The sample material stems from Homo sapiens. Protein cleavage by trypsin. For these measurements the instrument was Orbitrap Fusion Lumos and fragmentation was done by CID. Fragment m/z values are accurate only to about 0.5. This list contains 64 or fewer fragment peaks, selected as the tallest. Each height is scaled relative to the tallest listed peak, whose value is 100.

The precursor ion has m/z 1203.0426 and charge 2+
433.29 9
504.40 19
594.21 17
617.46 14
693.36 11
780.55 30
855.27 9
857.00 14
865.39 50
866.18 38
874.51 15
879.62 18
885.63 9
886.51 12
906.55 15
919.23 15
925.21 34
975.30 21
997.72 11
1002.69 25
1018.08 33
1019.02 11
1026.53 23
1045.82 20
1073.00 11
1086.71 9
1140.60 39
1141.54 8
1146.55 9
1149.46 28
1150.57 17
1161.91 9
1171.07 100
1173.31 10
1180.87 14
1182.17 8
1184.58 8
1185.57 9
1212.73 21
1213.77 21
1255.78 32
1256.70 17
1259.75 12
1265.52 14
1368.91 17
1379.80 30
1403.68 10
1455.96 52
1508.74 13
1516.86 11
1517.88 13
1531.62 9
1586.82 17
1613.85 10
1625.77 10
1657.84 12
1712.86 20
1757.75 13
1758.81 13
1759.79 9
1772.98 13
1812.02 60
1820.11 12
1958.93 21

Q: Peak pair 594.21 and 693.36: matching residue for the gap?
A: The observed gap, 99.15, agrees with the residue mass of valine (V), 99.07.

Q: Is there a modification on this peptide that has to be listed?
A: Yes. To be listed: a TMT 6/10/11-plex tag on the N-terminus, carbamidomethylation on C2, oxidation on M12 and carbamidomethylation on C17.

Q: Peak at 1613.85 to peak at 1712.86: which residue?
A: The gap amounts to 99.01; the matching residue is valine (V) at residue mass 99.07.

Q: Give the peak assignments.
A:
594.21	y5+
693.36	y6+ +V
1026.53	y9+ +SM(+15.99)V
1403.68	y12+ +FTE
1531.62	y14+ +GA
874.51	b5+
1002.69	b7+ +GA
1149.46	b8+ +F
1379.80	b10+ +TE
1613.85	b12+ +SM(+15.99)
1712.86	b13+ +V
1812.02	b14+ +V
1958.93	b15+ +F
1150.57	b8+ isotope

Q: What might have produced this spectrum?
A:
#1 (+229.16)-QC(+57.02)QDLGAFTESM(+15.99)VVFGC(+57.02)PN, 99%

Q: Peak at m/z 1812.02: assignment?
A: For m/z 1812.02, the assignment is b14+: the first 14 residues (QCQDLGAFTESMVV), charge 1+.

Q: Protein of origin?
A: Complement C3 (C3, P01024), residues 1645 to 1663.